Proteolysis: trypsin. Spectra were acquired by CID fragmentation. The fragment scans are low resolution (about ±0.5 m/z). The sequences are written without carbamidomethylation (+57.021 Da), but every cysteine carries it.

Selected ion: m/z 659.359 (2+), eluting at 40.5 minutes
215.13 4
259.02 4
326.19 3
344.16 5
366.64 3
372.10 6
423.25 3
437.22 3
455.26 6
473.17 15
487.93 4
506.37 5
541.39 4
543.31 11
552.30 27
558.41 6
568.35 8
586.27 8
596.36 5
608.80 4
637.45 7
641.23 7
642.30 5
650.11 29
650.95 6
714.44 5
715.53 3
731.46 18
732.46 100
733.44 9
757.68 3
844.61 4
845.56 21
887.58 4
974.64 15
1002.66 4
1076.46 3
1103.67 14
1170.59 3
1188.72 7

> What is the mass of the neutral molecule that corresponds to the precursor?
1316.703 Da, i.e. (m/z − 1.00728) × 2.

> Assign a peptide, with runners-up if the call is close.
TLEELPENAR(+10)K(+8) (99%)

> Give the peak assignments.
732.46: y6
650.11: parent-H2O^2
552.30: y9^2
845.56: y7
974.64: y8
473.17: b4
1103.67: y9
543.31: y9-H2O^2
733.44: y6 iso1
586.27: b5
568.35: b5-H2O
558.41: a5
455.26: b4-H2O
714.44: y6-H2O
506.37: y4
344.16: b3
215.13: b2
608.80: y10^2
487.93: y8^2
326.19: b3-H2O
423.25: y7^2

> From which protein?
Adenylosuccinate synthetase (purA, P65884), residues 385 to 395.

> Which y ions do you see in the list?
y4, y6, y7, y8, y9 and y10.

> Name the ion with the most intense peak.
m/z 732.46 is labelled y6, which refers to the last 6 residues (PENARK), charge 1+.

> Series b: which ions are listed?
b2, b3, b4 and b5.